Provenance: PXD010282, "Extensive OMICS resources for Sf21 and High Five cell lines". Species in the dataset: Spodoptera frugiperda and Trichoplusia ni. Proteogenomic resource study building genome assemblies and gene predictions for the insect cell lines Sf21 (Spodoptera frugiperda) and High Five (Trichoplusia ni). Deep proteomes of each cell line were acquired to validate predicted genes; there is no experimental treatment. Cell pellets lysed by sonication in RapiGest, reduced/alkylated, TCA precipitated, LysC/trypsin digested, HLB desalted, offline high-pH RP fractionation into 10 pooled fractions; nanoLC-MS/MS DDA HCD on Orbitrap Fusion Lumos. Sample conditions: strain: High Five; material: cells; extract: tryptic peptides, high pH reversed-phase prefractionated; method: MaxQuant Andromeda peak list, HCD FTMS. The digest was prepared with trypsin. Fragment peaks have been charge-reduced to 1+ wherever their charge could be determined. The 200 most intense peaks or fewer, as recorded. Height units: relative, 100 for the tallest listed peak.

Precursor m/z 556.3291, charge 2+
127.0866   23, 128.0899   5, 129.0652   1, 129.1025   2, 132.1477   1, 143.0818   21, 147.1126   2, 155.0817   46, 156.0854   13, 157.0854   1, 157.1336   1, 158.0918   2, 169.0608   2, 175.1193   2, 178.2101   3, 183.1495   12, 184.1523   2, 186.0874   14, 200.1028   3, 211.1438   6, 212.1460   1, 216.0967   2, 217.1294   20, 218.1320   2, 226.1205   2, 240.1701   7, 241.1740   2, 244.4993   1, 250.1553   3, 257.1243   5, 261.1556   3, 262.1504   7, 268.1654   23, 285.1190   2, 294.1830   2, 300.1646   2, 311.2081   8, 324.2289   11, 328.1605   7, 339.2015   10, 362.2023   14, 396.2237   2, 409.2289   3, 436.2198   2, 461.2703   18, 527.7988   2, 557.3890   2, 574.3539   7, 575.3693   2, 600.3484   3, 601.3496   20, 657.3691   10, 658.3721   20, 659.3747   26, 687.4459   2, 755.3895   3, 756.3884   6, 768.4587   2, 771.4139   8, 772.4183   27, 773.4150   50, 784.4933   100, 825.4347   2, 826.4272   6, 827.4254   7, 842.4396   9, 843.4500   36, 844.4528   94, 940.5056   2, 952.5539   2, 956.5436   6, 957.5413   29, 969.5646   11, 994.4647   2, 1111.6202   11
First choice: AAGQPLIVTNK 0.99
Calculated monoisotopic mass: 1110.6397 Da | Precursor error: +3.5 ppm | Share of listed intensity explained: 27% | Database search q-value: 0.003 | Source protein: ubiquitinyl hydrolase 1 (LOC113501340, A0A7E5WC24) | Protein positions: 526-536 | Organism: Trichoplusia ni | Specificity: one end was not made by the enzyme | Order not fixed by the main ion series: none
Matched peaks: 784.4933 = y7, 143.0818 = b2, 461.2703 = y4, 362.2023 = y3, 969.5646 = y9, 324.2289 = int PLI, 339.2015 = int QPL, 328.1605 = b4, 574.3539 = y5, 257.1243 = int AGQ, 261.1556 = y2, 200.1028 = b3, 952.5539 = y9-NH3, 687.4459 = y6, 396.2237 = int GQPL, 300.1646 = a4, 147.1126 = y1, 129.1025 = y1-H2O